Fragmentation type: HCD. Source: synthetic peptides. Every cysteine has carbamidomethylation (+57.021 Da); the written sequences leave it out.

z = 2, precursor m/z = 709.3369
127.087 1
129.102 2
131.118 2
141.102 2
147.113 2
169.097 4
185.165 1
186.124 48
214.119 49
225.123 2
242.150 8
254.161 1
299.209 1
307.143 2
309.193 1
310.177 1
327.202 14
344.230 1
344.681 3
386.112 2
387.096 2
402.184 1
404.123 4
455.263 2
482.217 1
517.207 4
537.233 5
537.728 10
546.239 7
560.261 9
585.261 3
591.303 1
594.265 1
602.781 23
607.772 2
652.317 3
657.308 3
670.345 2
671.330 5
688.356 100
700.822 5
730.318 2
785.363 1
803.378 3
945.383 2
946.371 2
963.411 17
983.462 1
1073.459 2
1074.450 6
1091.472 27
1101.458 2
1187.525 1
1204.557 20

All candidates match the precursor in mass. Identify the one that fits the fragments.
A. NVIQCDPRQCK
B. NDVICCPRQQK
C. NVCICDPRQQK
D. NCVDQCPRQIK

Select A (NVIQCDPRQCK). Matched b and y ions: 16 for A, 2 for B, 5 for C and 2 for D.

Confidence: 99%
What each peak is:
  129.102 y1-H2O
  147.113 y1
  186.124 a2
  214.119 b2
  242.150 int(IQ)
  254.161 int(PR)
  299.209 a3
  307.143 y2
  309.193 b3-H2O
  310.177 b3-NH3
  327.202 b3
  344.681 y5++
  402.184 int(IQC)
  404.123 int(QCD)
  455.263 b4
  517.207 int(IQCD)
  537.233 y8-H2O++
  537.728 y8-NH3++
  546.239 y8++
  591.303 y4
  594.265 y9-NH3++
  602.781 y9++
  652.317 y10++
  671.330 y5-NH3
  688.356 y5
  700.822 p-NH3++
  730.318 b6
  803.378 y6
  963.411 y7
  1073.459 y8-H2O
  1074.450 y8-NH3
  1091.472 y8
  1187.525 y9-NH3
  1204.557 y9